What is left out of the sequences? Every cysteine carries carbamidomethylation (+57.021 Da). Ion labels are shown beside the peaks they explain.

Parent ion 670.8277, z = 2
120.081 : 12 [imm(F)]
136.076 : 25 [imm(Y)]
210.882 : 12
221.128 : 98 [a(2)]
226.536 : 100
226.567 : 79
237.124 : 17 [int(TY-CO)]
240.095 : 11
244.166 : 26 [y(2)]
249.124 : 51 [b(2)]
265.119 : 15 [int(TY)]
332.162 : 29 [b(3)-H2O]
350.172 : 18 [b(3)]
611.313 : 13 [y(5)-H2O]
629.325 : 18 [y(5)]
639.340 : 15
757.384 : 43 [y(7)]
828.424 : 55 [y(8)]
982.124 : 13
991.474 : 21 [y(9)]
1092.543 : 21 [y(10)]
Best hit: TFTYAGAEQQPK, 99%
PTMs: none
Monoisotopic mass: 1339.6408 Da
Precursor error: +0.0 ppm
Bonds covered: 6 of 11
Residues the ladder does not order: T1-F2, G6-A7, E8-Q10, P11-K12

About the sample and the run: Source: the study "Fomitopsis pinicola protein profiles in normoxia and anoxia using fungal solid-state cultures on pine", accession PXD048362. Biological source: Fomitopsis pinicola. Digestion enzyme: trypsin. The spectra were recorded on Orbitrap Exploris 480.